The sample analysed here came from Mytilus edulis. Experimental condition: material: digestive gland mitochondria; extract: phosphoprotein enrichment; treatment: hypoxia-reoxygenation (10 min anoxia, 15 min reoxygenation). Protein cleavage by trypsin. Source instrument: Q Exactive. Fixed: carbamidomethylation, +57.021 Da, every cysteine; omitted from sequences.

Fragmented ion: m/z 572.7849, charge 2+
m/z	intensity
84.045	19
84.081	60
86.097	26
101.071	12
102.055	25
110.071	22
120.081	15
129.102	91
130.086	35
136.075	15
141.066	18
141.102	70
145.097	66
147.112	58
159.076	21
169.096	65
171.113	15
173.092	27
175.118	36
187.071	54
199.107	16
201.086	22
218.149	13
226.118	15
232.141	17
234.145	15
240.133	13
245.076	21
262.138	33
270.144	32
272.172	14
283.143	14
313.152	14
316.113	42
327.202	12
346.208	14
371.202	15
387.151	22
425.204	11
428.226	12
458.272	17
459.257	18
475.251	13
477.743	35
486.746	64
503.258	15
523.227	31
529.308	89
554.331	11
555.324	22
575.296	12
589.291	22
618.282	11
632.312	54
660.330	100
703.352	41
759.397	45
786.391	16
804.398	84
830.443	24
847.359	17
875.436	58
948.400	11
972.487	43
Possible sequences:
1. TAPATAGFGHSK 0.90
PTMs: none
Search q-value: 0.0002
Organism: Mytilus edulis
Explained peaks:
84.045	19	?
84.081	60	Imm-K-NH3
86.097	26	?
101.071	12	?
102.055	25	?
110.071	22	Imm-H
120.081	15	Imm-F
129.102	91	y1-H2O
130.086	35	y1-NH3
136.075	15	?
141.066	18	?
141.102	70	?
145.097	66	a2
147.112	58	y1
159.076	21	?
169.096	65	?
171.113	15	?
173.092	27	b2
175.118	36	?
187.071	54	?
199.107	16	?
201.086	22	?
218.149	13	?
226.118	15	?
232.141	17	?
234.145	15	y2
240.133	13	int. APA
245.076	21	?
262.138	33	?
270.144	32	b3
272.172	14	?
283.143	14	?
313.152	14	?
316.113	42	?
327.202	12	?
346.208	14	?
371.202	15	y3
387.151	22	?
425.204	11	?
428.226	12	y4
458.272	17	?
459.257	18	?
475.251	13	?
477.743	35	y10-H2O^2
486.746	64	y10^2
503.258	15	?
523.227	31	?
529.308	89	?
554.331	11	?
555.324	22	?
575.296	12	y5
589.291	22	?
618.282	11	?
632.312	54	y6
660.330	100	?
703.352	41	y7
759.397	45	?
786.391	16	y8-H2O
804.398	84	y8
830.443	24	?
847.359	17	?
875.436	58	y9
948.400	11	?
972.487	43	y10